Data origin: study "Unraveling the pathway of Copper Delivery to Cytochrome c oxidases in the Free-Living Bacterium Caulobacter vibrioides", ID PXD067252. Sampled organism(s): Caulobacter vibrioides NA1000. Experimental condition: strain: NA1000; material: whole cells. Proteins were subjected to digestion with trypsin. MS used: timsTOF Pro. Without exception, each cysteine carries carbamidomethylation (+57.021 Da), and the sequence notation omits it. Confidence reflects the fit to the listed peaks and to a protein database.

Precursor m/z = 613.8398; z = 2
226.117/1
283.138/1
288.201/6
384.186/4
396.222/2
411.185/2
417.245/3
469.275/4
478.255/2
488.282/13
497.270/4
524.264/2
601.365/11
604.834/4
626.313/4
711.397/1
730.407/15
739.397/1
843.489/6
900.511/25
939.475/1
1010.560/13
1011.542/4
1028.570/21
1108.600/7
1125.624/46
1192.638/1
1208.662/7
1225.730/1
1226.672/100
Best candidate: TPQGLEIAELR 0.65; alternatively TPQGLELAELR 0.30
Neutral mass: 1225.665 Da
Interpreted peaks for the first candidate: y2 (288.201); y3 (417.245); y4 (488.282); y5 (601.365); y6 (730.407); y7 (843.489); y8 (900.511); y9 (1028.570); y10 (1125.624); b4 (384.186); b5 (497.270); b6 (626.313); b7 (739.397); b9 (939.475); y9-18 (1010.560); y9-17 (1011.542); y10-17 (1108.600); a5 (469.275); a7 (711.397); precursor-18^2 (604.834); precursor (1226.672); int. PQ (226.117); int. PQG (283.138); int. PQGL (396.222)